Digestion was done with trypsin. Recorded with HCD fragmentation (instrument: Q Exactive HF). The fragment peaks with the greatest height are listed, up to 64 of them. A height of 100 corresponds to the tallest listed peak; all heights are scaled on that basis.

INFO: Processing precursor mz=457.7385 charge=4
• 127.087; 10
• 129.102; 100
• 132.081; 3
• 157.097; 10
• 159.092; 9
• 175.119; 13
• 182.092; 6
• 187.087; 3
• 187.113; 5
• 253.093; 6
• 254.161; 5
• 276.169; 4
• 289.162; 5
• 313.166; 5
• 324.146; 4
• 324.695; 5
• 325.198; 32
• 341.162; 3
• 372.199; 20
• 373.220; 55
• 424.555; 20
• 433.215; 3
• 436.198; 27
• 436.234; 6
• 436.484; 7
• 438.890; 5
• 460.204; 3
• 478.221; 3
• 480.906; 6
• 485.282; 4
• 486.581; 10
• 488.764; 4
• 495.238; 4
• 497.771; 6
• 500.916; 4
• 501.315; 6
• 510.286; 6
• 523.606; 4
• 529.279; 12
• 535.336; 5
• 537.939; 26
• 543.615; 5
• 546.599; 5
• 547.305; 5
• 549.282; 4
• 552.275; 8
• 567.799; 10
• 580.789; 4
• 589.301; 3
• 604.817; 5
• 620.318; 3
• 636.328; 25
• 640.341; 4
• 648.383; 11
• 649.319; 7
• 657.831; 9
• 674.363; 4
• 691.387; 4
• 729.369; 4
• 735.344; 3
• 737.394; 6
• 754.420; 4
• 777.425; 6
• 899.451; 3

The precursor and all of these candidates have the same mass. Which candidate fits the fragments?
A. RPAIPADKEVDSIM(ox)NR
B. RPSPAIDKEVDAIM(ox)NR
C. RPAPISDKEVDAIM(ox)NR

Candidate C. b and y ions matched: 8 for A, 12 for B and 14 for C.

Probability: 0.99
What each peak is:
ion	m/z
y1	175.119
y2	289.162
y3	436.198
y4	549.282
y5	620.318
y6	735.344
b2	254.161
b3	325.198
b5	535.336
b7	737.394
b9²⁺	497.771
b10²⁺	547.305
b11²⁺	604.817
b12²⁺	640.341
y3-CH4SO	372.199
y4-CH4SO	485.282
b9-H2O²⁺	488.764
int(SDKE)	460.204